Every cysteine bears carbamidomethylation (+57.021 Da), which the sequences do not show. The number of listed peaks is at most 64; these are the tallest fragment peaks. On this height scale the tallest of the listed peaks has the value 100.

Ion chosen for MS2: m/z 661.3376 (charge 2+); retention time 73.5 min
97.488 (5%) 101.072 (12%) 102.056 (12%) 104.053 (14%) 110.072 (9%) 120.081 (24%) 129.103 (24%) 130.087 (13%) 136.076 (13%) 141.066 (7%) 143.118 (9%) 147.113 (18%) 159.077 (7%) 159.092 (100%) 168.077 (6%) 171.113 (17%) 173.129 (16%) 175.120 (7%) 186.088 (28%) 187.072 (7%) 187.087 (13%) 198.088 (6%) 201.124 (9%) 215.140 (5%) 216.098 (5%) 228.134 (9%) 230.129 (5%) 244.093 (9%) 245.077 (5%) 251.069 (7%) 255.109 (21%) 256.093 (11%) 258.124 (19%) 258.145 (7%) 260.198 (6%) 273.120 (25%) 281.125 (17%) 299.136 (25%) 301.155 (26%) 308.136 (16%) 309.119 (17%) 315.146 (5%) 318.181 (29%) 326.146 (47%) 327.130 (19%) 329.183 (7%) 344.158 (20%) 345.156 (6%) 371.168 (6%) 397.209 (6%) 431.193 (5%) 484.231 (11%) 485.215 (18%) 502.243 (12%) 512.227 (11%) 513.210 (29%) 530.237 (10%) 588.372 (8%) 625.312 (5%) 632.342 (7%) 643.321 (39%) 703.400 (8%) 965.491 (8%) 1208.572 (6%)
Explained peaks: {"y1 +K": 147.113, "y2 +L": 260.198, "y5 +NTL": 588.372, "y6 +D": 703.400, "y8 +DF": 965.491, "y11 +GGE": 1208.572, "b2 +LG": 171.113, "b3 +G": 228.134, "y1-H2O": 129.103, "y1-NH3": 130.087, "a2": 143.118, "E immonium": 102.056, "F immonium": 120.081}
Ranked matches: {"LGGEDFDNTLLK": "90%"}
Mods: none; Calculated monoisotopic mass: 1320.6561 Da; Intensity explained: 17%; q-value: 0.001; Cleavage: one end was not made by the enzyme; Stretches of unproven order: D5-F6, N8-L10

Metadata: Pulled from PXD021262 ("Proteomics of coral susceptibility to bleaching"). Coral tissue and skeleton crushed, sonicated in 6 M urea, reduced (TCEP), alkylated (IAA), trypsin digested, C18 desalted with PRTC standard; 90 min 5–35% acetonitrile gradient on 40 cm C18 column, Q Exactive HF, DDA. Experimental condition: organism: Montipora capitata; material: coral tissue and skeletal matrix. Digestion: trypsin. Acquired with HCD fragmentation.